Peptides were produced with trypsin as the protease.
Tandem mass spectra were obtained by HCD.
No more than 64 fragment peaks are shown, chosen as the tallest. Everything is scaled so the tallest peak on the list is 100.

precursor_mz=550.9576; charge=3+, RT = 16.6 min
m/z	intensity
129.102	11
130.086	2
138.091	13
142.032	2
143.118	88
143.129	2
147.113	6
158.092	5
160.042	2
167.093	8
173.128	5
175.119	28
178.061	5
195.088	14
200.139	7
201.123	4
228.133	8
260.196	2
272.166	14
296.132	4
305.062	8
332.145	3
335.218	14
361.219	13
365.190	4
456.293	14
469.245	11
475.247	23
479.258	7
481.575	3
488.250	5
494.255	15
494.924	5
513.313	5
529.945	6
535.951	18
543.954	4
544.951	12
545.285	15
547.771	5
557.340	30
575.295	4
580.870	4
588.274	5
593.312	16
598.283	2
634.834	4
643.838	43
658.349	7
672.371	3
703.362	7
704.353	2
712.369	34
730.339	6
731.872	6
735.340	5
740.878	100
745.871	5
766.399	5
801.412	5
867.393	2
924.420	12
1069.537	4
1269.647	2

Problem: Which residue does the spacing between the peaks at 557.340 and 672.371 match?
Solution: They sit 115.031 apart, and that matches aspartate (D) (residue mass 115.027).

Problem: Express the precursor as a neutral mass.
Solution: Subtract 1.00728 from the m/z and multiply the result by 3: 1649.851 Da.

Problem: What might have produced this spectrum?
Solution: [+57.0215]-IGHTVEREDTPAIR
Match confidence: 85%
Alternative assignments: none found

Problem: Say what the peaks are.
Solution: 740.878 is y13^2+ | 143.118 is a1 | 643.838 is y11^2+ | 712.369 is y12^2+ | 557.340 is y5 | 175.119 is y1 | 475.247 is y12^3+ | 593.312 is y10^2+ | 545.285 is prec-NH3^3+ | 494.255 is y13^3+ | 195.088 is internal-GH | 456.293 is y4 | 544.951 is prec-H2O^3+ | 228.133 is b2 | 167.093 is internal-GH-CO | 703.362 is y12-H2O^2+ | 479.258 is y8^2+ | 200.139 is a2 | 731.872 is y13-H2O^2+ | 173.128 is internal-TV-CO | 547.771 is b9^2+ | 158.092 is y1-NH3 | 801.412 is y7 | 201.123 is internal-TV | 634.834 is y11-H2O^2+ | 365.190 is b3 | 1069.537 is y9-NH3 | 672.371 is y6 | 1269.647 is y11-NH3 | 598.283 is b10^2+